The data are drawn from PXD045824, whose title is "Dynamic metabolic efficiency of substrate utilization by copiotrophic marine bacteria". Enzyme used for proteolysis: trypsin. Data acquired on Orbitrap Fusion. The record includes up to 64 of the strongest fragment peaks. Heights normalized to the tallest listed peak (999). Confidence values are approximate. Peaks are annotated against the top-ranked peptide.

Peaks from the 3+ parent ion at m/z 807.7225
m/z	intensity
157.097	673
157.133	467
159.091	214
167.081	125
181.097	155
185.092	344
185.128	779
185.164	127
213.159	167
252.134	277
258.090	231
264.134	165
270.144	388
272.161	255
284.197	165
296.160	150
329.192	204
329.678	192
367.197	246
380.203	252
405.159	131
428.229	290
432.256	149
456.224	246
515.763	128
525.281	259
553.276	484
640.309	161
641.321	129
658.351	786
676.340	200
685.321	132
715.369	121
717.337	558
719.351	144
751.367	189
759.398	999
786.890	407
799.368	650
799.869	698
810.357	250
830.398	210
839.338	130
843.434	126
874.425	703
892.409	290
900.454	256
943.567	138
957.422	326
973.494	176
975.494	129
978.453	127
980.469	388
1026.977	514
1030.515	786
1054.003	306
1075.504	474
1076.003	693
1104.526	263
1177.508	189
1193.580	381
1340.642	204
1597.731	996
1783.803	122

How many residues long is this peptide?
Peptide length = 21 residues.

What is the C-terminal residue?
K = lysine.

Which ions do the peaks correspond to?
432.256 -> y3+ +REK, 658.351 -> y5+ +PE, 329.678 -> y5++, 759.398 -> y6+ +T, 380.203 -> y6++, 874.425 -> y7+ +D, 973.494 -> y8+ +V, 1030.515 -> y9+ +G, 515.763 -> y9++, 1193.580 -> y10+ +Y, 1340.642 -> y11+ +F, 1597.731 -> y13+ +PC(+57.02), 799.368 -> y13++, 1783.803 -> y14+ +W, 892.409 -> y14++, 978.453 -> y16++ +TA, 1026.977 -> y17++ +P, 1075.504 -> y18++ +P, 717.337 -> y18+++, 185.128 -> b2+ +IA, 272.161 -> b3+ +S, 641.321 -> y5-NH3+, 157.133 -> a2+, 157.097 -> int(GV), 167.081 -> int(SP-H2O), 185.092 -> int(SP), 252.134 -> int(PTA-H2O), 258.090 -> int(PC(+57.02)), 270.144 -> int(PTA), 296.160 -> int(PPT), 367.197 -> int(PPTA), 405.159 -> int(PC(+57.02)F), 456.224 -> int(PTAW), 553.276 -> int(PPTAW), 159.091 -> imm W, 799.869 -> y13++ isotope, 1076.003 -> y18++ isotope

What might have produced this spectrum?
IASPPTAWPC(+57.02)FYGVDTPEREK
Conf.: 99%